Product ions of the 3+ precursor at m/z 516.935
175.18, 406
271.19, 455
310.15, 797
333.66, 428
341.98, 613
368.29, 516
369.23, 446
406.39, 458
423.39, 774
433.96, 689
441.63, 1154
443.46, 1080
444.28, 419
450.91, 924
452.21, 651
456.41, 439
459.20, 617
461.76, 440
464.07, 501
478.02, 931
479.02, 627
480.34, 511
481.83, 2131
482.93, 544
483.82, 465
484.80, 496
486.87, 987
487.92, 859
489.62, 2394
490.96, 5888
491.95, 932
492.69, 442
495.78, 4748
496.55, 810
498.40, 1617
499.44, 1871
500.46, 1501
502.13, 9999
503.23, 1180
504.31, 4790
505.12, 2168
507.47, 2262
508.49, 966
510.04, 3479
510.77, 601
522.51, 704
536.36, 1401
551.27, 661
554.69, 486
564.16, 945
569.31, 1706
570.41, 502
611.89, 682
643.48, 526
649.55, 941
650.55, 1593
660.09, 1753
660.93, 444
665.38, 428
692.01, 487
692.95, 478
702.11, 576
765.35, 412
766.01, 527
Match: AC[+57.0215]HSLPSM[+15.9949]LLLYK (0.99)
PTMs: carbamidomethylation on C2 and oxidation on M8 | Molecular formula: C69H113N17O19S2 | Theoretical neutral mass: 1547.7840 Da | Matched intensity: 28% | Backbone bonds with an ion: 6 of 12 | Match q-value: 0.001 | Observed mass: 1547.783 Da
Assigned peaks: 310.15 is y2; 333.66 is b6²⁺; 423.39 is y3; 450.91 is b8²⁺; 481.83 is y8-H2O²⁺; 490.96 is y8²⁺; 498.40 is b9-H2O²⁺; 507.47 is b9²⁺; 536.36 is y4; 551.27 is b5-H2O; 564.16 is b10²⁺; 569.31 is b5; 570.41 is b5 iso1; 649.55 is y5; 650.55 is y11-H2O²⁺

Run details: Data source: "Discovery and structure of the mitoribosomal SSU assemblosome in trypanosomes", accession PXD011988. Sampled organism(s): Trypanosoma brucei brucei TREU927. Sample details: strain: TREU927; material: affinity-purified mitoribosomal small subunit assembly intermediate. Digest: trypsin. Spectra were acquired on LTQ Orbitrap Elite. Fragments were measured at unit resolution, so match them within 0.5 m/z.